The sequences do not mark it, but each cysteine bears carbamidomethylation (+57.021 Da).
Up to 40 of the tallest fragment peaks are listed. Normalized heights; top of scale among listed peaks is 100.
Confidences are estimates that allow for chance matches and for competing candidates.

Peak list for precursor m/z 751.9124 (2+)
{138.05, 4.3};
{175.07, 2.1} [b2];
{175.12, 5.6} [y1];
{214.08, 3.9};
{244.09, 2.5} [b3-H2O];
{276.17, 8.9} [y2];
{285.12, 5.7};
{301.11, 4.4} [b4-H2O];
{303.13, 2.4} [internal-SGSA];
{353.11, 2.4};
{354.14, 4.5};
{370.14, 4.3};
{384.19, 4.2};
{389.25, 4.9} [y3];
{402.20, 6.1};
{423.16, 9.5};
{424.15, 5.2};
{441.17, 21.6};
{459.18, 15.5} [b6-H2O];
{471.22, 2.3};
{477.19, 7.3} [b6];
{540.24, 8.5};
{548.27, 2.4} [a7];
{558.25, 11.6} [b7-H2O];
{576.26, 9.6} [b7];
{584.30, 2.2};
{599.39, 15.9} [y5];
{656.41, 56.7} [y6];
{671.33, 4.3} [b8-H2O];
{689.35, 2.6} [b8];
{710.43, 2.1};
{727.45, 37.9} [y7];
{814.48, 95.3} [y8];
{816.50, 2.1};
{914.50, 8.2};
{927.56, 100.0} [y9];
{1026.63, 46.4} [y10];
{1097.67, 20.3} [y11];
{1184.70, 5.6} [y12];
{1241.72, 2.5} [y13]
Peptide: SSSGSAVLSAGPIITR (prob. 0.99)
Modifications: none; Chemical formula: C63H111N19O23; Monoisotopic mass: 1501.8100 Da; Intensity explained: 83%; Backbone bonds with an ion: 13 of 15; Organism: Homo sapiens; Precursor neutral mass: 1501.810 Da

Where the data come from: Organism(s): Homo sapiens. How were the ions fragmented? By HCD.